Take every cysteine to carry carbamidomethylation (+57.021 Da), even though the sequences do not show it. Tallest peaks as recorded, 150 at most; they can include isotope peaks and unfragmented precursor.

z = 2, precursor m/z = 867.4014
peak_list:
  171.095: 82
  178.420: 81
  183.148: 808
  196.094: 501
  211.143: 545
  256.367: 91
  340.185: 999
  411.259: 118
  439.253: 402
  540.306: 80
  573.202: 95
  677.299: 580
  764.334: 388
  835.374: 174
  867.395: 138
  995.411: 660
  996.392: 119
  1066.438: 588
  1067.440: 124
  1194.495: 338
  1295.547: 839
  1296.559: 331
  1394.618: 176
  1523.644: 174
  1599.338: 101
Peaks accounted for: y_6 (677.299); y_7 (764.334); y_8 (835.374); y_9 (995.411); y_10 (1066.438); y_11 (1194.495); y_12 (1295.547); y_13 (1394.618); y_14 (1523.644); b_2 (211.143); b_3 (340.185); b_4 (439.253); b_5 (540.306); a_2 (183.148); a_4 (411.259); prec++ (867.395); y_10 isotope (1067.440); y_12 isotope (1296.559)
Possible sequences:
* PIEVTQACASPGTSCR (near certain)
Formula: C69H116N22O26S2; Protein: Kallikrein-14 (KLK14, Q9P0G3); Taxon: Homo sapiens; Observed mass: 1732.788 Da

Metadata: This one is from Homo sapiens. Proteins were proteolysed with trypsin. Precursors were fragmented using HCD.